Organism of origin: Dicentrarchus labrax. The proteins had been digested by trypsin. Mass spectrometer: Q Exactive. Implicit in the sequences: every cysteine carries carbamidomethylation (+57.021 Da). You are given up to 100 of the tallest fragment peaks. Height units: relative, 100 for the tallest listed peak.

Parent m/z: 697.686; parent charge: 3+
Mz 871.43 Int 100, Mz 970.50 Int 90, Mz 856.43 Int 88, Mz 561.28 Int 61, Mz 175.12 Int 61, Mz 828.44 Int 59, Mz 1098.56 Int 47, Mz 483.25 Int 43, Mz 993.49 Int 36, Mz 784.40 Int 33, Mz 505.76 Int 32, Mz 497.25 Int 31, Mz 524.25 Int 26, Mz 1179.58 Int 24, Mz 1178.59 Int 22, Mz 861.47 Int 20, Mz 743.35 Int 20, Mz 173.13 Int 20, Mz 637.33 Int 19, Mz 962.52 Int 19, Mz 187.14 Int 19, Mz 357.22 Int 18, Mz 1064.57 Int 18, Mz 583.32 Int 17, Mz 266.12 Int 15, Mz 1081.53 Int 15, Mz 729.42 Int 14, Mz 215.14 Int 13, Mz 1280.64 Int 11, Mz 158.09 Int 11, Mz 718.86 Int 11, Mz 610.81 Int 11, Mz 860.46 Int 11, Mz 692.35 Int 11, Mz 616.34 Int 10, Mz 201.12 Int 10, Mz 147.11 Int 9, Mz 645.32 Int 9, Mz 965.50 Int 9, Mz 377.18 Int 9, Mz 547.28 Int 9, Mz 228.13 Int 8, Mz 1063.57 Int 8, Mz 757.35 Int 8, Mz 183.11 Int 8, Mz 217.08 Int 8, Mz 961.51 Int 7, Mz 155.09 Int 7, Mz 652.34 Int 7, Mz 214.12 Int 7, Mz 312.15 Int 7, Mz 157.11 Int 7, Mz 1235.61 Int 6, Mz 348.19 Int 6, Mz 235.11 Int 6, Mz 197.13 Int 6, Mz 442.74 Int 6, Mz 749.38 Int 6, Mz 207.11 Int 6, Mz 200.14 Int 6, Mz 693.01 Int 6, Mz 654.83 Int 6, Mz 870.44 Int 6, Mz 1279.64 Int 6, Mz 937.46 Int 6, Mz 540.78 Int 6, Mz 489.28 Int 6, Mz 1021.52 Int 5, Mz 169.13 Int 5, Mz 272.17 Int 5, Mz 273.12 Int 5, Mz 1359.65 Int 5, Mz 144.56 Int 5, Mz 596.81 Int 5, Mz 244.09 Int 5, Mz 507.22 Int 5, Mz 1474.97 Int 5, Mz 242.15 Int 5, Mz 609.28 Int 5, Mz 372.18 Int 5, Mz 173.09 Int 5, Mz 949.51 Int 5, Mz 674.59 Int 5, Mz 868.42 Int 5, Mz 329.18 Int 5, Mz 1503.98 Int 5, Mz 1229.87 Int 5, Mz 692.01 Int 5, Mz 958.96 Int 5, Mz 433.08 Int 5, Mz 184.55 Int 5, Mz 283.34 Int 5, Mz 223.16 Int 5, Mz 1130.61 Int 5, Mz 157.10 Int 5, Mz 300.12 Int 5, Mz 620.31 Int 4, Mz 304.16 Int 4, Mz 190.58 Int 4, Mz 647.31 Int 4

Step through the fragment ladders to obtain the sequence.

For the precursor at m/z 697.686 in charge state 3+, the neutral mass is 2090.036 Da.

y ladder (C-terminus first), start = water + proton (19.018):
y1 175.12: +156.10 = R
y3 377.18: +202.06 = tentatively A + M, or D + S, order unknown
y4 524.25: +147.07 = F
y5 637.33: +113.08 = L/I
y6 784.40: +147.07 = F
y7 871.43: +87.03 = S
y8 970.50: +99.07 = V
y9 1098.56: +128.06 = Q
y10 1235.61: +137.05 = H
Delta mass, final y ion to intact peptide (MH+): 855.43 = a stretch that the mass alone does not identify

b-ion series, N-terminus onward, starting at 1.007 (a proton):
b2 201.12: +200.11 = tentatively L/I + S, or T + V, order unknown
b3 357.22: +156.10 = R
b5 583.32: +226.10 = tentatively E + P, order unknown
b6 743.35: +160.03 = C(+57.02)
b7 856.43: +113.08 = L/I
b8 993.49: +137.06 = H

Putting the steps together: <200.11>R<226.10>CLHQVSFLF<202.06>R. This is not a full sequence. Each L may be isoleucine.

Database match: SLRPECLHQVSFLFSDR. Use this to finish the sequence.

200.11: SL, 200.116 by calculation
226.10: PE, 226.095 by calculation
202.06: SD, 202.059 by calculation
Total: 2090.037 Da calculated, 2090.036 Da from the precursor.

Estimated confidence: 99%
Fragment matches:
871.43 → y7
970.50 → y8
856.43 → b7
561.28 → b9(2+)
175.12 → y1
828.44 → a7
1098.56 → y9
993.49 → b8
784.40 → y6
497.25 → b8(2+)
524.25 → y4
743.35 → b6
173.13 → a2
637.33 → y5
357.22 → b3
583.32 → b5
266.12 → int. HQ
1081.53 → y9-NH3
158.09 → y1-NH3
718.86 → b12-H2O(2+)
610.81 → b10(2+)
692.35 → p-NH3(3+)+i
201.12 → b2
645.32 → b11-H2O(2+)
965.50 → a8
377.18 → y3
228.13 → int. QV
183.11 → b2-H2O
157.11 → y1-H2O
1235.61 → y10
348.19 → int. SFL
235.11 → int. SF
207.11 → int. SF-CO
200.14 → int. QV-CO
937.46 → y15-NH3(2+)
540.78 → y9-H2O(2+)
273.12 → y2-NH3
507.22 → y4-NH3
372.18 → b6(2+)
692.01 → p-NH3(3+)
958.96 → b16(2+)
620.31 → y5-NH3